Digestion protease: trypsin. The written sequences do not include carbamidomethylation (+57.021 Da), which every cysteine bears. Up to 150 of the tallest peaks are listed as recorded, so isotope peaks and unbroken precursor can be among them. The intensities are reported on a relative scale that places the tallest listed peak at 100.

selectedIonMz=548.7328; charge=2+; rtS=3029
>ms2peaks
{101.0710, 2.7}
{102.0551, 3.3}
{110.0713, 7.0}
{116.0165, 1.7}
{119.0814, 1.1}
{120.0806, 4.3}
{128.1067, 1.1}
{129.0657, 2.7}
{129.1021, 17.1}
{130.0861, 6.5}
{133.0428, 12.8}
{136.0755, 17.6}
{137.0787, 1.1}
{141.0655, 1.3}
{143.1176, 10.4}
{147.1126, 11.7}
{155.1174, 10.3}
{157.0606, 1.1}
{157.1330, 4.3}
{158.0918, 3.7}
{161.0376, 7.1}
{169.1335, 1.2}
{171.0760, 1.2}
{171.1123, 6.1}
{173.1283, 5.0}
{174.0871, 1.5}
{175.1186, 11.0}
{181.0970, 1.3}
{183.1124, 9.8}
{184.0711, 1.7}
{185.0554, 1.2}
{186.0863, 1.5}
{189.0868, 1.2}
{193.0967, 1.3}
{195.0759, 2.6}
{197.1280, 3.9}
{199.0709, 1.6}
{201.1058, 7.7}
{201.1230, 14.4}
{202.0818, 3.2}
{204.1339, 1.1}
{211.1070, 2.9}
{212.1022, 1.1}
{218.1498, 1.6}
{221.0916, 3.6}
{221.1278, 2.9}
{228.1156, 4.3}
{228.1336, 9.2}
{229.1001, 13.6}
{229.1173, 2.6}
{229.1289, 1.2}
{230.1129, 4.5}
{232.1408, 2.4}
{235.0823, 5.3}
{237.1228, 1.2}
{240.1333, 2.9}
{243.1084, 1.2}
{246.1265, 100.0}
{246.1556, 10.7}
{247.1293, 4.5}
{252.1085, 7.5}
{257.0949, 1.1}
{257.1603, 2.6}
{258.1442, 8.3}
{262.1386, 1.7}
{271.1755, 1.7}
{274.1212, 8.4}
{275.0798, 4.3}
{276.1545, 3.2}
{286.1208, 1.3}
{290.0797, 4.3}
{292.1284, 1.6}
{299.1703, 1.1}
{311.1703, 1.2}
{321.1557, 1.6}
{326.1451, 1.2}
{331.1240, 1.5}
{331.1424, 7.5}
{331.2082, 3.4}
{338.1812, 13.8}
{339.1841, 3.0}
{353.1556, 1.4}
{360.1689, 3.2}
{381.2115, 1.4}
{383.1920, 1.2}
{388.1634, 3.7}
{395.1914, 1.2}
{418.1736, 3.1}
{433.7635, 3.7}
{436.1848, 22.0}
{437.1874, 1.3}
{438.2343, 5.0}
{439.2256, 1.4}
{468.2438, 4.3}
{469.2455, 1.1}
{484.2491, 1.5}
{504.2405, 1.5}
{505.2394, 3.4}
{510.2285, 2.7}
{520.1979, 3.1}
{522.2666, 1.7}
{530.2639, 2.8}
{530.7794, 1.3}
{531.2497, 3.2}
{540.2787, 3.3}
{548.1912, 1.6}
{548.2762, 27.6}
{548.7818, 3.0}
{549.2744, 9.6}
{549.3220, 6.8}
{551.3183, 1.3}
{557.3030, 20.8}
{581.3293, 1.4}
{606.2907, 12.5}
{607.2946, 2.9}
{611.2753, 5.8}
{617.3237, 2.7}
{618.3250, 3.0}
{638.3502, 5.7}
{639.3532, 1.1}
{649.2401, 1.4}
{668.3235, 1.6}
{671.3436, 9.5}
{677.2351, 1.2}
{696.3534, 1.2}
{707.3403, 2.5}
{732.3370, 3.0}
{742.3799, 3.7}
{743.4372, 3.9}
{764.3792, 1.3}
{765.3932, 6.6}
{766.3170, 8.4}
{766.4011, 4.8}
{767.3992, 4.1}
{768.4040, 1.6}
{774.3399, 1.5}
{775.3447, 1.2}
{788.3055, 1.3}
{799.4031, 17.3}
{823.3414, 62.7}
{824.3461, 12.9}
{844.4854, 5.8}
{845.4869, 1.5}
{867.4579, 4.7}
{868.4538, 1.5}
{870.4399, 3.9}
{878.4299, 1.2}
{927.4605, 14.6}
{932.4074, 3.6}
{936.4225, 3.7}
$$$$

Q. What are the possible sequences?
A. CIGCGLCEK
Reliability: 99%

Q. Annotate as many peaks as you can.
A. 102.0551 imm(E) | 129.1021 y1-H2O | 130.0861 y1-NH3 | 133.0428 a1 | 147.1126 y1 | 246.1265 a2 | 247.1293 a2 M+1 | 258.1442 y2-H2O | 274.1212 b2 | 275.0798 GCG internal | 276.1545 y2 | 331.1424 b3 | 388.1634 IGCG internal | 418.1736 y3-H2O | 436.1848 y3 | 437.1874 y3 M+1 | 606.2907 y5 | 607.2946 y5 M+1 | 766.3170 y6 | 823.3414 y7 | 824.3461 y7 M+1 | 936.4225 y8

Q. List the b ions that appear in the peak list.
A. b2 and b3.